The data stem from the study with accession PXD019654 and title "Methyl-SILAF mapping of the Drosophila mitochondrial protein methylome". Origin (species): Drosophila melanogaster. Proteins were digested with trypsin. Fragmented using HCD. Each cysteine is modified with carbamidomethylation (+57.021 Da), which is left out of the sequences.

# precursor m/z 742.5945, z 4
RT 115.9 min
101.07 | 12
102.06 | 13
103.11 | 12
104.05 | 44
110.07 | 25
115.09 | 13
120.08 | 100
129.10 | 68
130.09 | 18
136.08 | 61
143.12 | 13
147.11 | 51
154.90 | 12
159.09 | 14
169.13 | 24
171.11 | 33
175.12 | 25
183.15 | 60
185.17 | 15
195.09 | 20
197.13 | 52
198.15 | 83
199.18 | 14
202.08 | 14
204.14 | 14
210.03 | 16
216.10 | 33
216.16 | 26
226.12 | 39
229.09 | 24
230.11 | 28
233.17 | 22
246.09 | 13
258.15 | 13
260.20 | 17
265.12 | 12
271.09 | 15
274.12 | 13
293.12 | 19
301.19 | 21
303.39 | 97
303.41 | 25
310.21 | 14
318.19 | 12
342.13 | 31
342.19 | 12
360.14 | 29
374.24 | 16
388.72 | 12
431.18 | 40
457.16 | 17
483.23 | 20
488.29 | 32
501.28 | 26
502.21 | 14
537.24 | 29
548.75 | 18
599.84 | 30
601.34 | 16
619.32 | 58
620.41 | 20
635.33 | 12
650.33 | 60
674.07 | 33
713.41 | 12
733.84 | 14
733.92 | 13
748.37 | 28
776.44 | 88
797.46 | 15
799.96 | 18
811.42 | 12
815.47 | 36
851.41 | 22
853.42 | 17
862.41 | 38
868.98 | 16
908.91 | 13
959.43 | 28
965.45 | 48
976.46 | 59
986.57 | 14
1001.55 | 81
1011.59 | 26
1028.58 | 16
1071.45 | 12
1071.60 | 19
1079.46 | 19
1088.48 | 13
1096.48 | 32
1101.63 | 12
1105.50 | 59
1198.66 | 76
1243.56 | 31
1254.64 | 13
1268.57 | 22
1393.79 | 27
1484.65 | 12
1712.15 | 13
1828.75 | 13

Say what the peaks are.
147.11: y1 +K, 260.20: y2 +I, 374.24: y3 +N, 488.29: y4 +N, 619.32: y5 +M, 748.37: y6 +E, 862.41: y7 +N, 976.46: y8 +N, 1105.50: y9 +E, 1268.57: y10 +Y, 195.09: b2 +GH, 537.24: b5 +LDN, 650.33: b6 +I, 851.41: b8 +SN, 965.45: b9 +N, 483.23: b9++, 1096.48: b10 +M, 548.75: b10++, 1243.56: b11 +F, 129.10: y1-H2O, 130.09: y1-NH3, 959.43: y8-NH3, 1088.48: y9-NH3, 1079.46: b10-NH3, 230.11: GAT internal, 318.19: FIG internal, 102.06: E immonium, 104.05: M immonium, 110.07: H immonium, 120.08: F immonium, 136.08: Y immonium

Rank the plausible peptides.
GHLDNISNNMFIGATNYENNEMNNIK
ID confidence: confident, 99%

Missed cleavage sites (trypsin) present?
None were missed.

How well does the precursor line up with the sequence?
Against the calculated m/z of 742.5895, the error is +6.8 ppm.

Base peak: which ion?
For m/z 120.08, the assignment is F immonium: the immonium ion of phenylalanine.